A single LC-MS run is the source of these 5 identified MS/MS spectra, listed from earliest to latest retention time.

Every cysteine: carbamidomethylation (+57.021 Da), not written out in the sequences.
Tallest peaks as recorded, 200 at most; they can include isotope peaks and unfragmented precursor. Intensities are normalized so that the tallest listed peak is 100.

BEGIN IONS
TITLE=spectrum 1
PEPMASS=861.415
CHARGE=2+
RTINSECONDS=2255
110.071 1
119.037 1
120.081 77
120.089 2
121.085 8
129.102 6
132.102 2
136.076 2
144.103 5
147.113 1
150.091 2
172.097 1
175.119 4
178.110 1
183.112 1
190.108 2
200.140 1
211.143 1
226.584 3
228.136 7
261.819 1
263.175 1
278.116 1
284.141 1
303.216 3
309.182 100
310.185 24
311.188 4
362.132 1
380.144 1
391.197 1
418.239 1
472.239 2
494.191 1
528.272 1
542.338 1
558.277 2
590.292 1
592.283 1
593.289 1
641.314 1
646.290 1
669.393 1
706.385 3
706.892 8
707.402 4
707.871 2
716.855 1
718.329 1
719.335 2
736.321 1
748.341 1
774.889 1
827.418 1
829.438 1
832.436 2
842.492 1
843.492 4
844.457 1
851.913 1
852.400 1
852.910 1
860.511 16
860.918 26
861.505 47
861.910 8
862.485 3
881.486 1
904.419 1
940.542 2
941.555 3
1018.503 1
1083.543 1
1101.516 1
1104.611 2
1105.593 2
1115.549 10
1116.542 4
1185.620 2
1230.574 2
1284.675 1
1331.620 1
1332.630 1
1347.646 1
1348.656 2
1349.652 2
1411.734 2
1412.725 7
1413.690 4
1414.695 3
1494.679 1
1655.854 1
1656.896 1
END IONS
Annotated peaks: 175.119 (y1 +R) | 303.216 (y2 +K) | 418.239 (y3 +D) | 590.292 (y5 +GD) | 719.335 (y6 +E) | 1018.503 (y8 +WI) | 1115.549 (y9 +P) | 558.277 (y9++) | 1230.574 (y10 +D) | 1331.620 (y11 +T) | 1494.679 (y12 +Y) | 228.136 (b2 +IN) | 391.197 (b3 +Y) | 200.140 (a2) | 852.400 (prec-H2O++) | 136.076 (Y immonium) | 1332.630 (y11 M+1)
Top candidate: INYTDPWIEGDDKR (fairly high)

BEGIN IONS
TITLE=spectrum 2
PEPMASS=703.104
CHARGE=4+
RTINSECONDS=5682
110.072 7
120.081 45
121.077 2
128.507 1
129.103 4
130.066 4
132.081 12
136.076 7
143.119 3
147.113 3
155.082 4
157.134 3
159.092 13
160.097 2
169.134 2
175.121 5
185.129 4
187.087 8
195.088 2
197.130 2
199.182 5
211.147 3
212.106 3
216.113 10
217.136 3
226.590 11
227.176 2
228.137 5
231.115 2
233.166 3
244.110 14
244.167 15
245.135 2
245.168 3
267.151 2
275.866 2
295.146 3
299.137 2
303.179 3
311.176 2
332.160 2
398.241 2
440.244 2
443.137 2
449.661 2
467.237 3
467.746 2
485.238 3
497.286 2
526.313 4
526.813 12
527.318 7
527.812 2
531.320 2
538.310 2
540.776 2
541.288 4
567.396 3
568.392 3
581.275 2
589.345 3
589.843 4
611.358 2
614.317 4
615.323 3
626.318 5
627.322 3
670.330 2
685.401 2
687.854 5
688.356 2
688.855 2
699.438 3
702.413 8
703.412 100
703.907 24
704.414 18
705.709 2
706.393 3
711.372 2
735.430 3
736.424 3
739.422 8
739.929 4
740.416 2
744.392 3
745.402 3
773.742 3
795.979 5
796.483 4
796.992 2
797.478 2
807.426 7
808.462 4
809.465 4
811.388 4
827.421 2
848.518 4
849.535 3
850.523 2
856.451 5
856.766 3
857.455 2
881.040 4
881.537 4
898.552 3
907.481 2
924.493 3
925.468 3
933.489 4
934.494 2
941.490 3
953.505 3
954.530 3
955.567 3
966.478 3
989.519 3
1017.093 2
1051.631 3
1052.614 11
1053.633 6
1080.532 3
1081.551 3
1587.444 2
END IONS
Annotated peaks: 175.121 (y1 +R) | 303.179 (y3 +GA) | 440.244 (y4 +H) | 626.318 (y5 +W) | 933.489 (y8 +GHI) | 467.237 (y8++) | 1080.532 (y9 +F) | 540.776 (y9++) | 614.317 (y10++ +F) | 687.854 (y11++ +F) | 744.392 (y12++ +L) | 953.505 (y16++) | 688.855 (y23++++) | 244.110 (b2 +GW) | 212.106 (y4-NH3++) | 216.113 (a2) | 110.072 (H immonium) | 120.081 (F immonium) | 159.092 (W immonium) | 160.097 (W immonium M+1) | 627.322 (y5 M+1) | 688.356 (y11++ M+1) | 934.494 (y8 M+1)
Top candidate: GWFTFGHASFALLFFFGHIWHGAR (fairly high)

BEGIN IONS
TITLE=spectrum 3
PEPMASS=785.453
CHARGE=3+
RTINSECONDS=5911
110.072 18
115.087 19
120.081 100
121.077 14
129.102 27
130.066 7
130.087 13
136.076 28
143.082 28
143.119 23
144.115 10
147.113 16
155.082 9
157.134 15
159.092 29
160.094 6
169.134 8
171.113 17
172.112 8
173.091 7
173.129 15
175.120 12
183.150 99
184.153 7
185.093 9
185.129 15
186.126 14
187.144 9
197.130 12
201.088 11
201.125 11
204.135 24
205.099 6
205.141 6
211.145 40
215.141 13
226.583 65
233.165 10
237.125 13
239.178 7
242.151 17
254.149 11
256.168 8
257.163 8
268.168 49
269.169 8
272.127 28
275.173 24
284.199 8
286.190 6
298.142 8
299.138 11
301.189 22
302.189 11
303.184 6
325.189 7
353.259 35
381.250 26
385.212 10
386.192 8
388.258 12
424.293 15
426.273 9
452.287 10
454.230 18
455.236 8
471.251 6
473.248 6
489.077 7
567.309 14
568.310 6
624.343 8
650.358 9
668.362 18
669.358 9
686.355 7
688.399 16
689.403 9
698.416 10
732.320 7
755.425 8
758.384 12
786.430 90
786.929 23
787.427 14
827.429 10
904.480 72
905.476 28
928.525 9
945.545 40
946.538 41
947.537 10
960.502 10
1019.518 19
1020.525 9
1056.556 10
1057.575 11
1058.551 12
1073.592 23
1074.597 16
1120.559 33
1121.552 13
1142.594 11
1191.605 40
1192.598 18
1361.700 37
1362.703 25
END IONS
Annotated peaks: 147.113 (y1 +K) | 204.135 (y2 +G) | 275.173 (y3 +A) | 388.258 (y4 +L) | 301.189 (y6++ +NV) | 688.399 (y7 +S) | 945.545 (y10 +GSL) | 1073.592 (y11 +Q) | 143.082 (b2 +AA) | 272.127 (b3 +E) | 385.212 (b4 +L) | 698.416 (b7 +SIL) | 755.425 (b8 +G) | 129.102 (y1-H2O) | 130.087 (y1-NH3) | 186.126 (y2-H2O) | 257.163 (y3-H2O) | 928.525 (y10-NH3) | 1056.556 (y11-NH3) | 454.230 (b5-H2O) | 567.309 (b6-H2O) | 115.087 (a2) | 242.151 (int. GLA) | 256.168 (int. LAA) | 284.199 (int. ILG) | 205.141 (y2 M+1) | 455.236 (b5-H2O M+1) | 568.310 (b6-H2O M+1) | 689.403 (y7 M+1) | 1074.597 (y11 M+1)
Top candidate: AAELSILGLAAGTLQGSLSNVLAGK (high)

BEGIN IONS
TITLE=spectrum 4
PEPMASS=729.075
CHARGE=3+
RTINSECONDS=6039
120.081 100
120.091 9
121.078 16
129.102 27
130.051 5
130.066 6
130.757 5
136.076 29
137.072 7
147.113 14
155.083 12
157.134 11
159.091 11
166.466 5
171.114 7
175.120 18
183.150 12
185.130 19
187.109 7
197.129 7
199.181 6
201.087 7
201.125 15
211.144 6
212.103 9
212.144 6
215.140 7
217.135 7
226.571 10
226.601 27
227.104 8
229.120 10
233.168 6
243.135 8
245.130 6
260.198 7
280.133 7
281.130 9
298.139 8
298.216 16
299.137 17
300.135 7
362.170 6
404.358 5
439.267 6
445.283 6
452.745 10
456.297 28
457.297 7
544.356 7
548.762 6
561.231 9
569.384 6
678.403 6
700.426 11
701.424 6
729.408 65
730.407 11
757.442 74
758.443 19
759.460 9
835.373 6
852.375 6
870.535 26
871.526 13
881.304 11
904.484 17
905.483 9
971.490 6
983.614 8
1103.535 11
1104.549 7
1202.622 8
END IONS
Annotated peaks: 175.120 (y1 +R) | 456.297 (y4 +PLA) | 569.384 (y5 +L) | 700.426 (y6 +M) | 757.442 (y7 +G) | 870.535 (y8 +L) | 983.614 (y9 +I) | 185.130 (b2 +AL) | 298.216 (b3 +L) | 445.283 (b4 +F) | 544.356 (b5 +V) | 1103.535 (b11) | 1202.622 (b12 +V) | 439.267 (y4-NH3) | 971.490 (b10-NH3) | 157.134 (a2) | 171.114 (int. LG) | 183.150 (int. LP-CO) | 211.144 (int. LP) | 120.081 (F immonium) | 457.297 (y4 M+1) | 701.424 (y6 M+1) | 758.443 (y7 M+1)
Top candidate: ALLFVDNSGADVILGMLPLAR (high)

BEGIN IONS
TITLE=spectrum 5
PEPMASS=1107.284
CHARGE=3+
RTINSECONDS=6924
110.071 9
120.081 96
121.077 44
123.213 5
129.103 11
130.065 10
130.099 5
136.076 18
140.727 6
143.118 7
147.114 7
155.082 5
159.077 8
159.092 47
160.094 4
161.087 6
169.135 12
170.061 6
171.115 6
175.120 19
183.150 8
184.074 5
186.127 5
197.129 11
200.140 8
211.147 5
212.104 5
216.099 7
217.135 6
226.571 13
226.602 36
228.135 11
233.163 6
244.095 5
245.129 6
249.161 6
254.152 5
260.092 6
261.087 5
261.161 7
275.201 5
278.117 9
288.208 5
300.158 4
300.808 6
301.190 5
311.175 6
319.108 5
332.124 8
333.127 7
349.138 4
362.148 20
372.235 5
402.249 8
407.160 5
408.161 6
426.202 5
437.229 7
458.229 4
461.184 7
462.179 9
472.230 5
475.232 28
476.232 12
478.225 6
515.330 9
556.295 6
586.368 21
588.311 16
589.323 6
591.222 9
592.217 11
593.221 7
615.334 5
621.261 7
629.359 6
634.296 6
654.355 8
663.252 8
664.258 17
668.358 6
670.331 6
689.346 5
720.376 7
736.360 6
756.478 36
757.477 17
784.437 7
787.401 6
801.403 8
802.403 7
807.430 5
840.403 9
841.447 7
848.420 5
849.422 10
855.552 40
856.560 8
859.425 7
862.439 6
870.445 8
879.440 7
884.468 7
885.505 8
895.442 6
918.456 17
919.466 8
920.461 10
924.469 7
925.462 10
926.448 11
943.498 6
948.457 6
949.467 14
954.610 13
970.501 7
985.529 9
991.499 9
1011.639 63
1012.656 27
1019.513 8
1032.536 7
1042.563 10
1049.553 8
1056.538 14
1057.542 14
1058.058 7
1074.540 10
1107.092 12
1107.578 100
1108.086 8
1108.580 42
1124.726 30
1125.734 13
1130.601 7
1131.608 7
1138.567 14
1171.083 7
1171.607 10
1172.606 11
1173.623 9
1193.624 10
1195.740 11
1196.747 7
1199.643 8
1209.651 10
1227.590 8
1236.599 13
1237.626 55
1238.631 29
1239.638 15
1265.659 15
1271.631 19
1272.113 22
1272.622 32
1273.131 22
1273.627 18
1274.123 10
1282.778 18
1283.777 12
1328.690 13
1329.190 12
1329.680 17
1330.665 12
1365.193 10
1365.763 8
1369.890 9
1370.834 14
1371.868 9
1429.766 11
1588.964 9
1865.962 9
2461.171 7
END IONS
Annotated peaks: 175.120 (y1 +R) | 288.208 (y2 +L) | 402.249 (y3 +N) | 515.330 (y4 +L) | 586.368 (y5 +A) | 756.478 (y7 +GL) | 855.552 (y8 +V) | 954.610 (y9 +V) | 1011.639 (y10 +G) | 1124.726 (y11 +L) | 1195.740 (y12 +A) | 1282.778 (y13 +S) | 437.229 (b3 +WLH) | 991.499 (b7) | 1138.567 (b8 +F) | 1237.626 (b9 +V) | 1019.513 (b16++) | 1173.623 (b9-CH4SO) | 787.401 (b13-H2O++) | 110.071 (H immonium) | 120.081 (F immonium) | 159.092 (W immonium) | 160.094 (W immonium M+1) | 757.477 (y7 M+1) | 856.560 (y8 M+1) | 1125.734 (y11 M+1) | 1196.747 (y12 M+1) | 1238.631 (b9 M+1) | 1239.638 (b9 M+2) | 1283.777 (y13 M+1)
Top candidate: WLHFFM(+15.99)LFVPVTGLWM(+15.99)SALGVVGLALNLR (fairly high)

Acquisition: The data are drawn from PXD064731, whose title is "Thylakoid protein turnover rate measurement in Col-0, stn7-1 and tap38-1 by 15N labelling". Sample: Arabidopsis thaliana. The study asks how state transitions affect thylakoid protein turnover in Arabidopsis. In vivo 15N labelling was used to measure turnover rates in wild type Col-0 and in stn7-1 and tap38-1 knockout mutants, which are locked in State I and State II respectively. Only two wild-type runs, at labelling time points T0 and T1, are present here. Conditions of this sample: strain: Col-0; genotype: wild type; treatment: 15N metabolic labelling. Digestion was done with trypsin. Fragmentation: HCD; instrument: Orbitrap Exploris 240.